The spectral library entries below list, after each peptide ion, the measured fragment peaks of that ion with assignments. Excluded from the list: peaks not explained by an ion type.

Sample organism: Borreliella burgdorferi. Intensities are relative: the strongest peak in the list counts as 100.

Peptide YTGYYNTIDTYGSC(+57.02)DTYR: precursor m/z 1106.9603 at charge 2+
	1237.481: 100 = y10
	1122.455: 57 = y9
	1565.655: 51 = y13
	1350.565: 47 = y11
	858.343: 46 = y7
	1451.612: 38 = y12
	1728.720: 35 = y14
	1021.407: 32 = y8
	136.076: 27 = imm Y
	457.209: 23 = a4
	304.130: 21 = b3-H2O
	322.141: 19 = b3
	439.231: 17 = y3
	1548.634: 14 = y13-NH3
	801.322: 11 = y6
	265.119: 10 = b2
	485.204: 9 = b4
	237.124: 9 = a2
	1547.644: 8 = y13-H2O
	1219.472: 7 = y10-H2O
	620.273: 7 = a5
	175.119: 7 = y1
	1711.698: 6 = y14-NH3
	247.108: 6 = b2-H2O
	278.114: 6 = int. YN
	1433.602: 6 = y12-H2O
	714.289: 5 = y5
	1948.800: 5 = y16
	846.338: 5 = b7-NH3
	193.097: 5 = int. GY-CO
	338.183: 4 = y2
	379.162: 4 = int. YNT
	845.347: 4 = b7-H2O
	1710.708: 4 = y14-H2O
	745.285: 4 = b6-NH3
	648.268: 3 = b5
	361.151: 3 = int. YNT-H2O
	1332.554: 3 = y11-H2O
	554.259: 3 = y4
	221.093: 3 = int. GY
	467.193: 3 = b4-H2O
	384.157: 3 = int. GYY
	299.140: 3 = int. YY-CO
	863.360: 3 = b7
	294.145: 3 = a3
	327.135: 3 = int. YY
	1104.441: 3 = y9-H2O
	958.435: 2 = b8-H2O
	1891.781: 2 = y15
	216.098: 2 = int. NT
	630.257: 2 = b5-H2O
	1931.781: 2 = y16-NH3
	762.312: 2 = b6
	1091.465: 2 = b9
	841.319: 2 = y7-NH3
	1003.395: 1 = y8-H2O
	498.200: 1 = int. GYYN
	542.228: 1 = int. YYNT
	198.087: 1 = int. NT-H2O
	697.264: 1 = y5-NH3
Confidence: very high

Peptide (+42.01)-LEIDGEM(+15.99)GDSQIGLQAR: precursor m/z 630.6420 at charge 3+
	544.321: 100 = y5
	657.405: 41 = y6
	872.495: 39 = y8
	1044.542: 18 = y10
	374.216: 15 = y3
	487.299: 14 = y4
	175.119: 12 = y1
	885.360: 11 = b8-H2O
	785.464: 10 = y7
	246.157: 8 = y2
	987.521: 7 = y9
	1428.666: 7 = y14-CH4SO
	855.472: 7 = y8-NH3
	1313.649: 6 = y13-CH4SO
	158.093: 5 = y1-NH3
	1027.532: 3 = y10-H2O M+1
	302.099: 3 = int. DGE
	299.173: 3 = int. QIG
	768.439: 3 = y7-NH3
	1026.537: 2 = y10-H2O
	357.188: 2 = y3-NH3
Confidence: high

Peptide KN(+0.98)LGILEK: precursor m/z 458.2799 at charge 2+
	86.097: 100 = imm L/I
	129.102: 99 = y1-H2O
	147.113: 80 = y1
	130.087: 59 = y1-NH3
	84.081: 46 = imm K-NH3
	414.236: 29 = b4
	226.119: 19 = b2-H2O
	258.145: 19 = y2-H2O
	559.346: 15 = y5
	389.240: 14 = y3
	276.156: 14 = y2
	527.319: 14 = b5
	502.325: 14 = y4
	244.130: 14 = b2
	672.430: 12 = y6
	102.055: 11 = imm E
	84.045: 9 = imm E-H2O
	357.214: 9 = b3
	510.292: 6 = b5-NH3
	397.209: 5 = b4-NH3
Confidence: very high

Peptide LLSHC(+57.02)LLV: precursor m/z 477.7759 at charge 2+
	86.097: 100 = imm L/I
	724.382: 44 = b6
	611.298: 44 = b5
	118.087: 27 = y1
	199.181: 17 = a2
	498.214: 16 = int. LSHC(+57.02)
	696.388: 12 = a6
	385.130: 11 = int. SHC(+57.02)
	583.303: 10 = a5
	231.171: 9 = y2
	837.466: 7 = b7
	110.072: 6 = imm H
	227.176: 6 = b2
	706.372: 6 = b6-H2O
	451.268: 4 = b4
	306.153: 4 = b5++
	387.207: 4 = int. C(+57.02)LL
	593.288: 4 = b5-H2O
	809.472: 4 = a7
	728.375: 3 = y6
	524.266: 3 = int. HC(+57.02)LL
	411.182: 2 = int. HC(+57.02)L
	133.043: 2 = imm C(cam)
	423.273: 2 = a4
	819.454: 2 = b7-H2O
	338.183: 1 = int. LSH
Confidence: very high